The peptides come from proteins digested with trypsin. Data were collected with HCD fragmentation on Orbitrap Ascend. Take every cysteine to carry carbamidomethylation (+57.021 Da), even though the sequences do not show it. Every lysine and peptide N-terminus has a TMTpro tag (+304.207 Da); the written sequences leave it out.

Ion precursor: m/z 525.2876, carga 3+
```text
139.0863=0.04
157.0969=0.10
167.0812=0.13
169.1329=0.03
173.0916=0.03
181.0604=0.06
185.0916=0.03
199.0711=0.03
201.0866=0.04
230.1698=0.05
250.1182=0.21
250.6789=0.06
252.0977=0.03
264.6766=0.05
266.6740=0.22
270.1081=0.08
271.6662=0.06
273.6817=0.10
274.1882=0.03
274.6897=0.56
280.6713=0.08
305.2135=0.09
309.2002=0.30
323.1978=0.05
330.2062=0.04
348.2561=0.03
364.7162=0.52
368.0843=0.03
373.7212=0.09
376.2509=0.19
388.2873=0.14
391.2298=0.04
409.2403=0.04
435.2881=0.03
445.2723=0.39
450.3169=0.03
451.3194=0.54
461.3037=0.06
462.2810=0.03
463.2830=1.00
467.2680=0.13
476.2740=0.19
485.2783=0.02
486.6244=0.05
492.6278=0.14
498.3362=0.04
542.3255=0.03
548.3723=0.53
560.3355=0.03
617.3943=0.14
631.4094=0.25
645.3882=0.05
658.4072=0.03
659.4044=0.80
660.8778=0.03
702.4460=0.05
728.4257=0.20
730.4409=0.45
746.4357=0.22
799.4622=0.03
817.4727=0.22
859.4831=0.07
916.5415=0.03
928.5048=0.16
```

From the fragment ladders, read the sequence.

The neutral mass is 1572.841 Da for the 3+ precursor at m/z 525.2876.

Starting from a proton (1.007), the b series reads from the N-terminus:
b1 376.2509: +375.2436 = A with the terminal +304.21
b2 463.2830: +87.0321 = S
b3 560.3355: +97.0525 = P
b4 659.4044: +99.0689 = V
b5 730.4409: +71.0365 = A
b6 859.4831: +129.0422 = E
From the last b ion up to MH+ less water: 696.35 = residues left unassigned

Putting the steps together: ASPVAE<696.35>. This is not a full sequence.

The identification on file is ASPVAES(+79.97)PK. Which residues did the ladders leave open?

S(+79.97)PK(+304.21) weighs 696.353, for the gap of 696.35.
Whole peptide: calculated 1572.841 Da, measured 1572.841.

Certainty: 99%
What each peak is: b2+ at 463.2830, b4+ at 659.4044, y2++ at 274.6897, y1+ at 451.3194, y2+ at 548.3723, b5+ at 730.4409, b2-H2O+ at 445.2723, y3-H3PO4++ at 309.2002, a4+ at 631.4094, y5-H3PO4+ at 817.4727, y4-H3PO4+ at 746.4357, b1+ at 376.2509, b7-H3PO4+ at 928.5048, y3-H3PO4+ at 617.3943, precursor-H3PO4+++ at 492.6278, SP-H2O internal at 167.0812, SP-CO internal at 157.0969, whole tag at 305.2135, y4-H3PO4++ at 373.7212, b6+ at 859.4831, a5+ at 702.4460, y5-H3PO4++ at 409.2403, AE internal at 201.0866, a2+ at 435.2881, AES(+79.97) internal at 368.0843, SP internal at 185.0916, b3+ at 560.3355, a1+ at 348.2561, y6-H3PO4+ at 916.5415, AE-CO internal at 173.0916, b3-H2O+ at 542.3255